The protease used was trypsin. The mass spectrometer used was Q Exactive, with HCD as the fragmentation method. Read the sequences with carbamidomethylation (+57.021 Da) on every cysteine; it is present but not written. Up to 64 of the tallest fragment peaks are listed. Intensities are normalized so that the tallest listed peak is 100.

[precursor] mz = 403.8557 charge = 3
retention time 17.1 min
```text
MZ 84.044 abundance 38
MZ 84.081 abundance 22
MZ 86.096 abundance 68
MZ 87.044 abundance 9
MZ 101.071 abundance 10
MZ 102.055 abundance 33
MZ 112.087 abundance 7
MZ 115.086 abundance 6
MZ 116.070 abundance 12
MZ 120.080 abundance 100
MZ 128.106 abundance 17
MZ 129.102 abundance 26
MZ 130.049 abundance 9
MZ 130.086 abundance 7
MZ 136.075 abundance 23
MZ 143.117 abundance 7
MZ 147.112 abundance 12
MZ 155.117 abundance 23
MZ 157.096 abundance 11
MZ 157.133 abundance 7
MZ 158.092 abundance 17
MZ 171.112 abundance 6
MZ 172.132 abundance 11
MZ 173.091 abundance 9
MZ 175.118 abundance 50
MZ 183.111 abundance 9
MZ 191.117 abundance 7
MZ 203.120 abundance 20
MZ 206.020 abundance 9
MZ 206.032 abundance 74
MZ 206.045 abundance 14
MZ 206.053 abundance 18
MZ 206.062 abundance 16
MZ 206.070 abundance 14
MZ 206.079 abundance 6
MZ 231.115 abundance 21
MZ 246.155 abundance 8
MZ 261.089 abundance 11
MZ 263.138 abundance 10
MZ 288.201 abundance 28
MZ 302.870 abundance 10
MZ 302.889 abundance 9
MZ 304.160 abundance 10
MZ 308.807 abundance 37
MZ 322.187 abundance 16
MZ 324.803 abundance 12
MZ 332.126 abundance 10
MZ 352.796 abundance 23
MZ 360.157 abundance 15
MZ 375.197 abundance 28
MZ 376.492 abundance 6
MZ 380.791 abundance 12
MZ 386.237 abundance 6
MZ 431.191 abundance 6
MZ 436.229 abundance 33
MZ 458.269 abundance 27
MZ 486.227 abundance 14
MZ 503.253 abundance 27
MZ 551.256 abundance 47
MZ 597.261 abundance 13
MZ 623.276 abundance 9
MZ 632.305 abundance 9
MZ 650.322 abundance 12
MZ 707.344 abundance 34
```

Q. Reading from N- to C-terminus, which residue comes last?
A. Arginine, symbol R.

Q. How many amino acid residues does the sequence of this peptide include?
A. Peptide length = 10 residues.

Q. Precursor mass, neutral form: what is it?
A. 1208.545 Da, obtained as 3 × (m/z − 1.00728).

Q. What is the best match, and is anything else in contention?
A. VMEAFEQAER
Confidence: 0.99

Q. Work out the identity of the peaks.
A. 120.080 (immonium F) | 175.118 (y1+) | 84.044 (immonium E-H2O) | 102.055 (immonium E) | 375.197 (y3+) | 503.253 (y4+) | 231.115 (b2+) | 203.120 (a2+) | 158.092 (y1-NH3+) | 360.157 (b3+) | 486.227 (y4-NH3+) | 304.160 (y2+) | 332.126 (internal-MEA) | 101.071 (immonium Q) | 112.087 (immonium R-NH3) | 431.191 (b4+)

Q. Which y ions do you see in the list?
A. y1, y2, y3 and y4.

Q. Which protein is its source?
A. 2-oxoisovalerate dehydrogenase subunit alpha, mitochondrial (Bckdha, P50136), residues 387 to 396.

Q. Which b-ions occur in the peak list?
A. b2, b3 and b4.

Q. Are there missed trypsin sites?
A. Count: 0.